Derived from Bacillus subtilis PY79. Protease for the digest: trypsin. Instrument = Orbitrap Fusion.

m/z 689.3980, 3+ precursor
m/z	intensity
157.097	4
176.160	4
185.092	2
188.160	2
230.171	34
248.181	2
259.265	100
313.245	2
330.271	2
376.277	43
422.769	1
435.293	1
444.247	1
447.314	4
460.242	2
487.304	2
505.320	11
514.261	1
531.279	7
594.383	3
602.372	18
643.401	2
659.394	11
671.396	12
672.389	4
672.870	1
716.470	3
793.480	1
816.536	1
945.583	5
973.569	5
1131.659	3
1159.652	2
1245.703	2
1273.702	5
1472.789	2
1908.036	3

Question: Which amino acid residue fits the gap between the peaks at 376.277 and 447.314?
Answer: Gap: 71.037 | Match: alanine (A) | Residue mass: 71.037

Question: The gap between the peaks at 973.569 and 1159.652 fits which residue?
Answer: Between the peaks lies a gap of 186.083, matching tryptophan (W), for which the residue mass is 186.079.

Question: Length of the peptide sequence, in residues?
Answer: The peptide has 11 residues.

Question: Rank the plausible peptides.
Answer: [TMT6plex]-K[TMT6plex]EQEWNAQFAK[TMT6plex]
Match confidence: fairly high

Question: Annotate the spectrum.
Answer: cleaved tag (230.17) | y1 (376.28) | b3 2+ (422.77) | y2 (447.31) | y3 (594.38) | b7 2+ (672.87) | b2 (716.47) | y5 (793.48) | a3 (816.54) | a4 (945.58) | b4 (973.57) | a5 (1131.66) | b5 (1159.65) | a6 (1245.70) | b6 (1273.70) | b8 (1472.79)

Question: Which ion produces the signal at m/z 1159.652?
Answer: That's b5 at m/z 1159.652, in other words the first 5 residues (KEQEW), charge 1+.

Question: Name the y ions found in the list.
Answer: y1, y2, y3 and y5.

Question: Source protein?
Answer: Transketolase (tkt, P45694), residues 307 to 317.

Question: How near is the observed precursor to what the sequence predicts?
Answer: From the calculated m/z, 689.3928, an error of +7.6 ppm follows.